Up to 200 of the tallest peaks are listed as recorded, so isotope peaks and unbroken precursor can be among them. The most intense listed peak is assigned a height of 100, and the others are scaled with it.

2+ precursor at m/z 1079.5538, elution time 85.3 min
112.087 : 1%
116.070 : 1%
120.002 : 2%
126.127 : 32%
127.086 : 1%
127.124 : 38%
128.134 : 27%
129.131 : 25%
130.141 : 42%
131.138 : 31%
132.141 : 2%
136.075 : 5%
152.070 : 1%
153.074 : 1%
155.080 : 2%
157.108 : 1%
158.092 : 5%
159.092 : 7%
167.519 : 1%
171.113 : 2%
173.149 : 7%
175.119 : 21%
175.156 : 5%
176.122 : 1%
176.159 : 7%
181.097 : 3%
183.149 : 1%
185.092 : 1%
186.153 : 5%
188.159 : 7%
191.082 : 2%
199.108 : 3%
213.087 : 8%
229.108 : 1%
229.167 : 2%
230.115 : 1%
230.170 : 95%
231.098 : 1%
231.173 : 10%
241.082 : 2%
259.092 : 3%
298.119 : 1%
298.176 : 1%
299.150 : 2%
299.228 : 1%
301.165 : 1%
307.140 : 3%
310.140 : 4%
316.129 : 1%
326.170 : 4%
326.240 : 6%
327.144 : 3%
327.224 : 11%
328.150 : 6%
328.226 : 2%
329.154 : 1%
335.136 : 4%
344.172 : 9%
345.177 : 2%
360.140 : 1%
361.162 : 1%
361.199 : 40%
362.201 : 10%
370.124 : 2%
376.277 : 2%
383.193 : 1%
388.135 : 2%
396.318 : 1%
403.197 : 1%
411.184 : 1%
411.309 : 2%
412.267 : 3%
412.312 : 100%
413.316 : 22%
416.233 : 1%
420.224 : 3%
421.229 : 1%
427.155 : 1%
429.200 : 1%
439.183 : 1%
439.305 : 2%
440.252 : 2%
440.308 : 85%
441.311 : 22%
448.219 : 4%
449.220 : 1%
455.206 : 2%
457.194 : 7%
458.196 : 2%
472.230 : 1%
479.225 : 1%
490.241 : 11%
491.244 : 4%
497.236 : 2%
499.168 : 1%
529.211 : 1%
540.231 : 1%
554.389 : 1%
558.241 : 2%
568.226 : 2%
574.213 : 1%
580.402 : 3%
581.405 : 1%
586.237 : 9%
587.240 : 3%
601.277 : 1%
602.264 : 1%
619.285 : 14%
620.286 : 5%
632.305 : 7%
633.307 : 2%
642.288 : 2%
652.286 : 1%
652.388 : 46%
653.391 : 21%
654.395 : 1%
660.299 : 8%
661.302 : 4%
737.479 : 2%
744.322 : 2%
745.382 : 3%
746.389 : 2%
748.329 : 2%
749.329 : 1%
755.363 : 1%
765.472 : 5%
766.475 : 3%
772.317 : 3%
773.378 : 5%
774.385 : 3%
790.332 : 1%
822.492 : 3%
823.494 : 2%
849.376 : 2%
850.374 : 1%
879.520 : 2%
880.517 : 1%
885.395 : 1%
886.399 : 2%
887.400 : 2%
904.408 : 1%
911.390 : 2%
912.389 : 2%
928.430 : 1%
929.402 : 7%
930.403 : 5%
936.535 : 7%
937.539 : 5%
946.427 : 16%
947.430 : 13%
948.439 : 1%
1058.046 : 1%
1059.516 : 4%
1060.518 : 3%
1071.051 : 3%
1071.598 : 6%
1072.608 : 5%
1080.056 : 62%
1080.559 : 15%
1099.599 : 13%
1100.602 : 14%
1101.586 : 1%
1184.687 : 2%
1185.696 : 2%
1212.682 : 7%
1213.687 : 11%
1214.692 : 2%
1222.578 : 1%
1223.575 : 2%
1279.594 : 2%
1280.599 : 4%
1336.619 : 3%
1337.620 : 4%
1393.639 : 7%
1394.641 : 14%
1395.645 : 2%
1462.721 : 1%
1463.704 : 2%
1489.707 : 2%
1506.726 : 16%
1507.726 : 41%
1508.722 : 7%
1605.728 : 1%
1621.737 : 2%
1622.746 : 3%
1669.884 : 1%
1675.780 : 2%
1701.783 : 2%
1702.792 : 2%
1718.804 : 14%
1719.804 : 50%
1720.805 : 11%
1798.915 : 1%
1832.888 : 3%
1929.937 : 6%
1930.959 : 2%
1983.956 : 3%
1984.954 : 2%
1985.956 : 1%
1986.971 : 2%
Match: (tmt)-PIPDIGGGYIPTEEEWR (0.99)
Modified residues: a TMT 6/10/11-plex tag on the N-terminus; Theoretical neutral mass: 2157.0945 Da; Error: -0.7 ppm; Matched intensity: 73%; Bonds covered: 16 of 16; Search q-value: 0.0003; Source protein: OCIA domain-containing protein 1 (Ociad1, Q9CRD0); Organism: Mus musculus; Precursor neutral mass: 2157.093 Da
Matched peaks: 412.312 is a2, 230.170 is cleaved tag, 440.308 is b2, 652.388 is b4, 130.141 is tag reporter, 361.199 is y2, 127.124 is tag reporter, 126.127 is tag reporter, 131.138 is tag reporter, 128.134 is tag reporter, 129.131 is tag reporter, 413.316 is a2 isotope, 441.311 is b2 isotope, 175.119 is y1, 653.391 is b4 isotope, 946.427 is y7, 1506.726 is y13, 1100.602 is b9 isotope, 1718.804 is y15, 619.285 is y4, 947.430 is y7 isotope, 1099.599 is b9, 327.224 is b1, 490.241 is y3, 1213.687 is b10 isotope, 362.201 is y2 isotope, 231.173 is cleaved tag isotope, 586.237 is internal PTEEE, 344.172 is y2-17, 660.299 is y11-17^2, 213.087 is internal PD, 1212.682 is b10, 929.402 is y7-17, 159.092 is imm. W, 457.194 is internal PTEE, 1393.639 is y12, 936.535 is b8, 1071.598 is a9, 328.150 is internal PTE, 765.472 is b5, 620.286 is y4 isotope, 158.092 is y1-17, 1072.608 is a9 isotope, 930.403 is y7-17 isotope, 937.539 is b8 isotope, 136.075 is imm. Y, 335.136 is internal GGGY, 310.140 is internal PTE-18, 491.244 is y3 isotope, 1059.516 is y8, 326.170 is internal IPD, 1060.518 is y8 isotope, 199.108 is internal PT, 587.240 is internal PTEEE isotope, 822.492 is b6, 259.092 is internal EE, 772.317 is internal PTEEEW, 1071.051 is parent-17^2, 1622.746 is y14 isotope, 766.475 is b5 isotope, 181.097 is internal PT-18, 1336.619 is y11, 1185.696 is a10 isotope, 748.329 is y5, 388.135 is internal EEE, 328.226 is b1 isotope, 458.196 is internal PTEE isotope, 1701.783 is y15-17, 1223.575 is y9 isotope, 823.494 is b6 isotope, 171.113 is internal IG, 241.082 is internal EE-18, 1702.792 is y15-17 isotope, 1279.594 is y10, 345.177 is y2-17 isotope, 497.236 is internal PDIGGG, 849.376 is y6, 1621.737 is y14, 1184.687 is a10, 879.520 is b7, 737.479 is a5, 1214.692 is b10 2nd isotope, 132.141 is tag reporter isotope, 1489.707 is y13-17, 370.124 is internal EEE-18, 231.098 is internal TE, 1222.578 is y9, 880.517 is b7 isotope, 176.122 is y1 isotope, 749.329 is y5 isotope, 298.119 is internal EW-18, 602.264 is y4-17, 112.087 is imm. R-17, 601.277 is y4-18, 654.395 is b4 2nd isotope, 299.228 is a1, 383.193 is internal PDIG, 329.154 is internal PTE isotope, 157.108 is y1-18, 185.092 is internal PD-28, 360.140 is internal TEE, 850.374 is y6 isotope, 472.230 is y3-18, 316.129 is internal EW, 574.213 is internal EEEW, 948.439 is y7 2nd isotope

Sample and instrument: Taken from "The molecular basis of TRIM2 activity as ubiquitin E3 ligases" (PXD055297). The study's record names Homo sapiens and Mus musculus. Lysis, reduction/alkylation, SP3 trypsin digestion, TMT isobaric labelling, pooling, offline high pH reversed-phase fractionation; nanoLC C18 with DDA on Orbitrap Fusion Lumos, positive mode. Experimental condition: method: TMT isobaric labelling, high pH reversed-phase fractionation, nanoLC-MS/MS DDA; fraction: fraction 10. Protease: trypsin. The peptide ions were fragmented by HCD.